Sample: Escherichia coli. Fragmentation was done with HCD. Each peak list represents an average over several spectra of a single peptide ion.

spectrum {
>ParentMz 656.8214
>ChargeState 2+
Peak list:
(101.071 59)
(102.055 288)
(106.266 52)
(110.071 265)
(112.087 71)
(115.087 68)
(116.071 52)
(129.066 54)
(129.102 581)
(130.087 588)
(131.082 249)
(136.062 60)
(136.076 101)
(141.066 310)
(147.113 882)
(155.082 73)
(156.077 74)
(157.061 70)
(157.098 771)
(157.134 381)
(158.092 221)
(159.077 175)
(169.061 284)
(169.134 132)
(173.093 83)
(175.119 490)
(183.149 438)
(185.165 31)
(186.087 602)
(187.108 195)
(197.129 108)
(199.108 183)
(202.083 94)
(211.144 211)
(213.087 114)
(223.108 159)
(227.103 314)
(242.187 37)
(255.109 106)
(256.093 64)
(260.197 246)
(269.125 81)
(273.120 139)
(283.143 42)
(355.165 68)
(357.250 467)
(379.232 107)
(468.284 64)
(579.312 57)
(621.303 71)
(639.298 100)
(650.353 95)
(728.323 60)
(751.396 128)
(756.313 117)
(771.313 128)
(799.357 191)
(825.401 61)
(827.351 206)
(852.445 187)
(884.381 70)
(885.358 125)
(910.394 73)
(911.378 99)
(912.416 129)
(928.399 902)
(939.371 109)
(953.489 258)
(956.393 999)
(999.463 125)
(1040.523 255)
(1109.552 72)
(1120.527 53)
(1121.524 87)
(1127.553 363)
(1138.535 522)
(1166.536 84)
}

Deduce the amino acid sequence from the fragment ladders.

Precursor neutral mass is 1311.628 Da (m/z 656.8214, charge state 2+).

The y ions, taken from the C-terminus, build up from water plus a proton (19.018):
y1 147.113: +128.095 = K
y2 260.197: +113.084 = L/I
y3 357.250: +97.053 = P
y ion 579.312: +222.062 = an unread stretch
y ion 650.353: +71.041 = A
y ion 751.396: +101.043 = T
y ion 852.445: +101.049 = T
y ion 953.489: +101.044 = T
y ion 1040.523: +87.034 = S
y ion 1127.553: +87.030 = S
End of the y ladder to MH+: 185.08 = a gap consistent with A + N, or G + Q

b ions read from the N-terminal end; the starting point is a proton (1.007):
b2 186.087: +185.080 = a gap consistent with A + N, or G + Q
b3 273.120: +87.033 = S
b ion 956.393: +683.273 = an unread stretch
b ion 1166.536: +210.143 = a gap consistent with L/I + P
MH+ - H2O - last b ion: 128.09 = K

Result: [185.080 Da]SSTTTA[222.062 Da]PLK, incomplete where a mass is shown. Each L may be isoleucine.

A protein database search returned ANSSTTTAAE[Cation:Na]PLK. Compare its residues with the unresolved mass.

AN accounts for the 185.080 gap (calc. 185.080).
AE[Cation:Na] accounts for the 222.062 gap (calc. 222.062).
Calculated mass 1311.628 Da; observed 1311.628 Da.

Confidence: very strong, 99%
Fragment annotation:
147.11: y1
260.20: y2
357.25: y3
579.31: y5
650.35: y6
751.40: y7
852.45: y8
953.49: y9
1040.52: y10
1127.55: y11
621.30: y12(2+)
186.09: b2
273.12: b3
956.39: b10
1166.54: b12
129.10: y1-H2O
130.09: y1-NH3
242.19: y2-H2O
1109.55: y11-H2O
169.06: b2-NH3
255.11: b3-H2O
256.09: b3-NH3
939.37: b10-NH3
158.09: a2
928.40: a10
1138.54: a12